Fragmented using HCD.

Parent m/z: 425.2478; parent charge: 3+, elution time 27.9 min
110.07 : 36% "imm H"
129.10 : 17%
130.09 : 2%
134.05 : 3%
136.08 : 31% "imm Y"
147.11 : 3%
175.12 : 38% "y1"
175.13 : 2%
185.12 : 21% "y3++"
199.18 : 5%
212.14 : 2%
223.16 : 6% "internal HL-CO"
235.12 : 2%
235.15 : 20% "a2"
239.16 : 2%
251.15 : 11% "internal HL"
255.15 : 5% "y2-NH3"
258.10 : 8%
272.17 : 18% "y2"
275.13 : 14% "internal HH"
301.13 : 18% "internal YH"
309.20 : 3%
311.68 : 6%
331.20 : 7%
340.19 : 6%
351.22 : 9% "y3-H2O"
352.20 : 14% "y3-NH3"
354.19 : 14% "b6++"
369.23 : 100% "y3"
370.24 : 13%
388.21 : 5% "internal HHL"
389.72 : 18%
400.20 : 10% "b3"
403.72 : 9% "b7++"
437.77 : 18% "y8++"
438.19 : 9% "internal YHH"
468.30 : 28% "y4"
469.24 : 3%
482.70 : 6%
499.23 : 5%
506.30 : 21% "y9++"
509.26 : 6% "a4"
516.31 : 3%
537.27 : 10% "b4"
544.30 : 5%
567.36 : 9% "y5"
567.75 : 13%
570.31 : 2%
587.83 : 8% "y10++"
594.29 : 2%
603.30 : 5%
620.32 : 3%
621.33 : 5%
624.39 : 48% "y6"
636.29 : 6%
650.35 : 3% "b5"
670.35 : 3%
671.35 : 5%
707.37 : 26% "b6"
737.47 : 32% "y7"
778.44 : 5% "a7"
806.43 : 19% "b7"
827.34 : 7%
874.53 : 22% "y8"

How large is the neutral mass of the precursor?
Neutral mass = 3 × (m/z − 1.00728) = 1272.722 Da.

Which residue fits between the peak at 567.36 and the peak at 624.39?
The spacing of 57.03 matches glycine (G), whose residue mass is 57.02.

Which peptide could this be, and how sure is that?
VYHHLGVVPPR
Chance of being right: 0.99